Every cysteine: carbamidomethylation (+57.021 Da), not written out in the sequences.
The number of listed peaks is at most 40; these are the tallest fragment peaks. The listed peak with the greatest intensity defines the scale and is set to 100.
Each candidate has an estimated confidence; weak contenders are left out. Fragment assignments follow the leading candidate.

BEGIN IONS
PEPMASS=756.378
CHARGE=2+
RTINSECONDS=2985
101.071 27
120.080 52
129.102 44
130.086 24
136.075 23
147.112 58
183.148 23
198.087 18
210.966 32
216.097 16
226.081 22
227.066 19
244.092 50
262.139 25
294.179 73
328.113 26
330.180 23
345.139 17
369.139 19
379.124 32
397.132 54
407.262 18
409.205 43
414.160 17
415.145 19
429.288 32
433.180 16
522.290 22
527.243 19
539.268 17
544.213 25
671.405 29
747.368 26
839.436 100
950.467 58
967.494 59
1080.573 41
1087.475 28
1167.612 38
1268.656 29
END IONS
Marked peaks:
101.071  a1
120.080  imm. F
129.102  y1-H2O
130.086  y1-NH3
147.112  y1
216.097  a2
226.081  b2-H2O
227.066  b2-NH3
244.092  b2
294.179  y2
328.113  b3-NH3
345.139  b3
407.262  y3
414.160  b4-H2O
415.145  b4-NH3
433.180  int. GNNF
527.243  b5-H2O
747.368  parent-H2O²⁺
839.436  y7
950.467  y8-NH3
967.494  y8
1080.573  y9
1087.475  b10-H2O
1167.612  y10
1268.656  y11
Assignment: QDTSLQGNNFIFK, very high, 99%
Formula: C67H102N18O22; Cleavages seen: 8 of 12; Observed mass: 1510.741 Da; Peptide ends: one end was not made by the enzyme

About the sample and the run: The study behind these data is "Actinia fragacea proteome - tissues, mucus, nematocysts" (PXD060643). Species: Actinia fragacea. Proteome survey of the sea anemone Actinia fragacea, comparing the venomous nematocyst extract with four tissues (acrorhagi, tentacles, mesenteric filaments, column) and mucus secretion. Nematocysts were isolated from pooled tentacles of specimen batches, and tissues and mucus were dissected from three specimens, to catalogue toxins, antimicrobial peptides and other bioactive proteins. Sample conditions: extract: SDT buffer protein extract, trypsin digest. The protease here was trypsin. Recorded on Q Exactive HF.